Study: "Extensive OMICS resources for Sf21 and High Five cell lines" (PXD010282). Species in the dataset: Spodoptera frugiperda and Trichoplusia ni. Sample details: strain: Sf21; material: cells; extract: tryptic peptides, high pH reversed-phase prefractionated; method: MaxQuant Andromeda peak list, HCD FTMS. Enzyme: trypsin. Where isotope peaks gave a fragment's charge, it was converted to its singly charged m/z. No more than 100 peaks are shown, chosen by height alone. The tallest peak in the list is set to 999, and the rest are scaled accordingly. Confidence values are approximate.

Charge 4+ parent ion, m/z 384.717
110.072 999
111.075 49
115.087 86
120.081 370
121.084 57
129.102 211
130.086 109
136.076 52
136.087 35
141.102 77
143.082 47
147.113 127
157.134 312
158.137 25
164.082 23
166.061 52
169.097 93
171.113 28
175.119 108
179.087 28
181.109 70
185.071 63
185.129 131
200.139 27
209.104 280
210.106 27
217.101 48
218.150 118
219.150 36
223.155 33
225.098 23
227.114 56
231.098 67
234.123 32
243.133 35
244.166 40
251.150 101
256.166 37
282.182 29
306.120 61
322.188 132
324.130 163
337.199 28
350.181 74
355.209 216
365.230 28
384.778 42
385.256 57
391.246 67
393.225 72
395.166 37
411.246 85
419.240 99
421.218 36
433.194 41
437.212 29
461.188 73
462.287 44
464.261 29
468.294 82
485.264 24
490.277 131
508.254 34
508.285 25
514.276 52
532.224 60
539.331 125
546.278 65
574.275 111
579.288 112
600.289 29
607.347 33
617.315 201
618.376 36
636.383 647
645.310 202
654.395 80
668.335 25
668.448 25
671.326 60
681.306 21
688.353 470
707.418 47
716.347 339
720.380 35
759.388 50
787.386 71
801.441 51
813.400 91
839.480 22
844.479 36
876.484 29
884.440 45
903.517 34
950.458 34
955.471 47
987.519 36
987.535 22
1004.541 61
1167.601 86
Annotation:
147.113 y1+ +K
218.150 y2+ +A
355.209 y3+ +H
468.294 y4+ +I
539.331 y5+ +A
636.383 y6+ +P
707.418 y7+ +A
844.479 y8+ +H
1167.601 y11+ +HAD
185.129 b2+ +LA
256.166 b3+ +A
129.102 y1-H2O+
130.086 y1-NH3+
200.139 y2-H2O+
337.199 y3-H2O+
157.134 a2+
282.182 internal PAI
322.188 internal AIH
324.130 internal HAD
393.225 internal AAIH
395.166 internal ADHA
419.240 internal PAIH
437.212 internal IHAD
461.188 internal HADH
490.277 internal PAIHA
110.072 immonium H
111.075 immonium H 13C
158.137 a2+ 13C
What it could be:
* LAAIHADHAPAIHAK (confident)
Modifications: none
Monoisotopic mass: 1534.8368 Da
Explained intensity: 45%
Cleavages seen: 11 of 14
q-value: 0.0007
Species: Spodoptera frugiperda